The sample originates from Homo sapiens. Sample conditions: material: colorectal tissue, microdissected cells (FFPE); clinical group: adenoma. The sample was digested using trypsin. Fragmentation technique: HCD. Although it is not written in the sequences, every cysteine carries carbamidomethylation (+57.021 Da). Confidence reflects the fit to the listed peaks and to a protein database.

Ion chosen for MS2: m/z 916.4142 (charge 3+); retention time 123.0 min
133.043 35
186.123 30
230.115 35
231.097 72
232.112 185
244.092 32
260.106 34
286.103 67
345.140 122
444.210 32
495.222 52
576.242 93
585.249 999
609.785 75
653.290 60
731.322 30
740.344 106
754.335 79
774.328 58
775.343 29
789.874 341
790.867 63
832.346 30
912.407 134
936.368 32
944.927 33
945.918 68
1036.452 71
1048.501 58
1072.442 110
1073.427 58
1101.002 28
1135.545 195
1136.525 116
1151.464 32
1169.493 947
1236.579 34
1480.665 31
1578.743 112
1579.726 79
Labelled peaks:
y4: 495.22
y6: 653.29
y7: 754.34
y9: 912.41
y10: 1072.44
y11: 1169.49
y11^2: 585.25
y20^2: 1101.00
b9: 1036.45
b10: 1135.55
b11: 1236.58
b13^2: 740.34
b14: 1578.74
b14^2: 789.87
y11-H2O: 1151.46
y11-H2O^2: 576.24
y19-H2O^2: 1048.50
b3-H2O: 286.10
b11-H2O^2: 609.79
b13-H2O^2: 731.32
TQ internal: 230.12
TE internal: 231.10
QD internal: 244.09
TQD internal: 345.14
VTEN internal: 444.21
immonium C(cam): 133.04
Interpretation: DSTQDSFRVVTENVPCGTTGTTCSK [0.90]
Mods: only the fixed ones
Theoretical neutral mass: 2746.2174 Da
Precursor error: +1.2 ppm
Share of listed intensity explained: 82%
Cleavages seen: 11 of 24
Protein match: Mucin-5AC (MUC5AC, P98088)
Residues: 938-962
Organism: Homo sapiens
Precursor neutral mass: 2746.221 Da
Order not shown by the fragments: D1-D5, S6-V9, E12-N13, G17-T18, G20-T21, T22-K25